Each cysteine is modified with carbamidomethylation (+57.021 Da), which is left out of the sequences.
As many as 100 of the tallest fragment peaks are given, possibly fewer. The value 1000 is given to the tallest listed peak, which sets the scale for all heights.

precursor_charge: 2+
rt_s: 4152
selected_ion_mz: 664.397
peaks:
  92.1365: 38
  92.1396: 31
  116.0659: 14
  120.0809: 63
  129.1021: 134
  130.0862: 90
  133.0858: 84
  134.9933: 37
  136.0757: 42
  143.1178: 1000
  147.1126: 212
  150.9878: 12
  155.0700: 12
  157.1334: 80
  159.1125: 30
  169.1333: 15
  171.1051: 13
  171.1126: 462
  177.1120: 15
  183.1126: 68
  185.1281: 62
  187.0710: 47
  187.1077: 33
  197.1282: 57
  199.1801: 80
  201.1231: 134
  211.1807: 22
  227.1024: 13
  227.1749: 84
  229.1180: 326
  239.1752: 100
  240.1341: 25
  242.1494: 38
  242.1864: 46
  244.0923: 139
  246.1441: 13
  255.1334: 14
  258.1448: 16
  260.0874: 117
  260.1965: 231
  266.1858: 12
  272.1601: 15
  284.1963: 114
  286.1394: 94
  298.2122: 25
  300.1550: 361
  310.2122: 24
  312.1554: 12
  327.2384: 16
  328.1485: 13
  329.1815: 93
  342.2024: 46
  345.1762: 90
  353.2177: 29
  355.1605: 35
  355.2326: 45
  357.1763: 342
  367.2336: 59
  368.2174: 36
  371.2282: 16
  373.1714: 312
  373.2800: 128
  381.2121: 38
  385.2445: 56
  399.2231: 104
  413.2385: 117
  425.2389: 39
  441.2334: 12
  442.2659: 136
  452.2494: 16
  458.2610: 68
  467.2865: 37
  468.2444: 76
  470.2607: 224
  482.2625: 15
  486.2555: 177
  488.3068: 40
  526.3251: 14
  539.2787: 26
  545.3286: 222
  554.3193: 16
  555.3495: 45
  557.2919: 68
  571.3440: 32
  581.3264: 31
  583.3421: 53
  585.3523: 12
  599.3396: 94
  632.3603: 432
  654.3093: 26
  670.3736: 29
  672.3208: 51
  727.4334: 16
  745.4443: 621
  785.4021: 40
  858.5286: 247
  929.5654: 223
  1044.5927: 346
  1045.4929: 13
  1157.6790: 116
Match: GIIDAILSGDILK, probability 99%
Formula: C60H106N14O19 | Calculated mass: 1326.7759 Da | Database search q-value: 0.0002 | Protein's organism: Roseburia intestinalis | Observed mass: 1326.779 Da | Order not shown by the fragments: G1-I2
Labelled peaks: 143.1178 = a2, 745.4443 = y7, 171.1126 = b2, 632.3603 = y6, 300.1550 = internal-IDA, 1044.5927 = y10, 229.1180 = internal-ID, 373.1714 = internal-LSGD, 858.5286 = y8, 260.1965 = y2, 470.2607 = b5, 929.5654 = y9, 545.3286 = y5, 147.1126 = y1, 442.2659 = a5, 129.1021 = y1-H2O, 201.1231 = internal-LS, 373.2800 = y3, 413.2385 = internal-IIDA, 260.0874 = internal-SGD, 1157.6790 = y11, 284.1963 = b3, 399.2231 = b4, 286.1394 = internal-GDI, 130.0862 = y1-NH3, 227.1749 = internal-II, 157.1334 = internal-AI-CO, 199.1801 = internal-II-CO, 183.1126 = internal-LS-H2O, 185.1281 = internal-AI, 385.2445 = internal-AILS, 583.3421 = b6, 187.0710 = internal-DA, 342.2024 = internal-IID, 242.1864 = y2-H2O, 555.3495 = a6, 488.3068 = y4, 381.2121 = b4-H2O, 298.2122 = internal-AIL, 240.1341 = internal-LSG-H2O, 371.2282 = a4, 727.4334 = y7-H2O, 452.2494 = b5-H2O, 258.1448 = internal-LSG, 266.1858 = b3-H2O

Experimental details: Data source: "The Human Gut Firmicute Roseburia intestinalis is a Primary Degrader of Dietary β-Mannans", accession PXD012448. Sample from Roseburia intestinalis L1-82. The study asks how the gut Firmicute Roseburia intestinalis degrades dietary β-mannans. Cultures grown on YCFA with glucose or acetylated galactoglucomannan (AcGGM) as sole carbon source were compared by label-free proteomics of gel-fractionated proteins. Recorded for this sample: strain: L1-82; genome: PRJNA30005; medium: YCFA with 0.5% acetylated galactoglucomannan; time: mid-exponential phase. The sample was digested using trypsin. Fragmentation was carried out by HCD, with Q Exactive as the instrument.